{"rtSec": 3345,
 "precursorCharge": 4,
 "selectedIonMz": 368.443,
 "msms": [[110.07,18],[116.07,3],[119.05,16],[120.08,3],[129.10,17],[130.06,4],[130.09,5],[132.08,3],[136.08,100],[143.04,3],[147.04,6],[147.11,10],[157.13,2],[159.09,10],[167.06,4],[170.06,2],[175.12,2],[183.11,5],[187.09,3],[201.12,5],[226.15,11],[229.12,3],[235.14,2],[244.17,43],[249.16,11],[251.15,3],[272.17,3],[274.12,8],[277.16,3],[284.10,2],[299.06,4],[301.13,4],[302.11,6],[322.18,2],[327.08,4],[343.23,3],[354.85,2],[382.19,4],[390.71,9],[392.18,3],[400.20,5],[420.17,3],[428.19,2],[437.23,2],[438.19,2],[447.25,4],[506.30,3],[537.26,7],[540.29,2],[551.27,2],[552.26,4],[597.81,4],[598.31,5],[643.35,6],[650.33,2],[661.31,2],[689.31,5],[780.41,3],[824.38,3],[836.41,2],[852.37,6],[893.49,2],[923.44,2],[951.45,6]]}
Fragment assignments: 147.11 y1 +K; 244.17 y2 +P; 343.23 y3 +V; 506.30 y4 +Y; 643.35 y5 +H; 322.18 y5^2+; 780.41 y6 +H; 390.71 y6^2+; 893.49 y7 +I; 447.25 y7^2+; 540.29 y8^2+ +W; 597.81 y9^2+ +D; 277.16 b2 +YL; 392.18 b3 +D; 129.10 y1-18; 130.09 y1-17; 226.15 y2-18; 249.16 a2; 201.12 int. LD-28; 229.12 int. LD; 251.15 int. IH; 274.12 int. DW-28; 301.13 int. HY; 302.11 int. DW; 400.20 int. HYV; 437.23 int. WIH; 438.19 int. HHY; 537.26 int. HHYV; 551.27 int. IHHY; 552.26 int. DWIH; 110.07 immonium H; 136.08 immonium Y; 159.09 immonium W; 598.31 y9^2+ M+1
ID: YLDWIHHYVPK
P(correct): 0.99
Other contenders: none found
Modified residues: none; Calculated monoisotopic mass: 1469.7456 Da; Cleavages seen: 9 of 10; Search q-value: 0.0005; Observed mass: 1469.743 Da

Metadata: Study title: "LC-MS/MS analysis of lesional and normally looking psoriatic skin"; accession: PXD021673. The sample comes from Homo sapiens. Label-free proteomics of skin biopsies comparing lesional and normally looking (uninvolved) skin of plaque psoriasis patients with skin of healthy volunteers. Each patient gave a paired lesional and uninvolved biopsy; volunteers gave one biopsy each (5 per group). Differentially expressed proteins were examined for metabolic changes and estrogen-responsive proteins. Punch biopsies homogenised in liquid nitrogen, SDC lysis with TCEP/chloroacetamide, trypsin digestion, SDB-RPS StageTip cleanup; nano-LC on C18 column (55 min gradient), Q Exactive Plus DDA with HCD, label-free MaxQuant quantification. Proteins were proteolysed with trypsin. The data were collected using HCD fragmentation.